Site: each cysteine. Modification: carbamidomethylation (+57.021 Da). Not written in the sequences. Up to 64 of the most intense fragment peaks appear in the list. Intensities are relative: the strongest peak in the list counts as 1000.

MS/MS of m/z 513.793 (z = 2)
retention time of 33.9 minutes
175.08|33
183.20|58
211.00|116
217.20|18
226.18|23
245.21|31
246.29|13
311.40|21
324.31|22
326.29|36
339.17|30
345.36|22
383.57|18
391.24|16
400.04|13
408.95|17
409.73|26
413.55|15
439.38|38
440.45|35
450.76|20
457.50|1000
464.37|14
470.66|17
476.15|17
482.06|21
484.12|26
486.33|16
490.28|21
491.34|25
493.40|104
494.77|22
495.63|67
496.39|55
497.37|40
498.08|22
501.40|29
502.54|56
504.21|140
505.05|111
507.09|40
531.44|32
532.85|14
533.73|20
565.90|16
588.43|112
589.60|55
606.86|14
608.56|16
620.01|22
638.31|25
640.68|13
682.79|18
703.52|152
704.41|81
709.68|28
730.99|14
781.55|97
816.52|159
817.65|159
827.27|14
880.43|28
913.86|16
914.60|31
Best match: LPLDGGEVVK
Certainty: 99%
Modifications: none | Elemental formula: C46H79N11O15 | Monoisotopic mass: 1025.5757 Da | Bonds covered: 7 of 9 | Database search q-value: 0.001 | From protein: TolB-like protein (RL2687, Q1MFU7) | Species: Rhizobium johnstonii | Precursor neutral mass: 1025.571 Da | Order not shown by the fragments: G6-E7, V9-K10
Peak annotations: {"a2+": 183.20, "b3+": 324.31, "y3+": 345.36, "b4+": 439.38, "y9++": 457.50, "b5+": 496.39, "y5+": 531.44, "y6+": 588.43, "y6+ 13C": 589.60, "y7+": 703.52, "y7+ 13C": 704.41, "b8+": 781.55, "y8+": 816.52}

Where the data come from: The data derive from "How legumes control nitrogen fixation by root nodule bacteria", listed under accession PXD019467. Derived from Rhizobium johnstonii 3841. The study compares the proteome of Rhizobium leguminosarum bv. viciae 3841 bacteroids isolated from pea root nodules with free-living cells, to support building a core metabolic model of bacteroid metabolism. Unlabelled bacteroids were mixed with 15N-labelled free-living cells in equal protein amounts (three replicates), separated by SDS-PAGE into gel slices, and each slice was analysed by LC-MS/MS. Recorded for this sample: strain: 3841; material: bacterial cells (nodule bacteroids mixed with free-living cells); mix: unlabelled pea nodule bacteroids vs 15N-labelled free-living cells (AMS with succinate). Enzymatic digestion was performed using trypsin. Which instrument and fragmentation? LTQ Orbitrap and CID. MS2 resolution: low (0.5 m/z tolerance).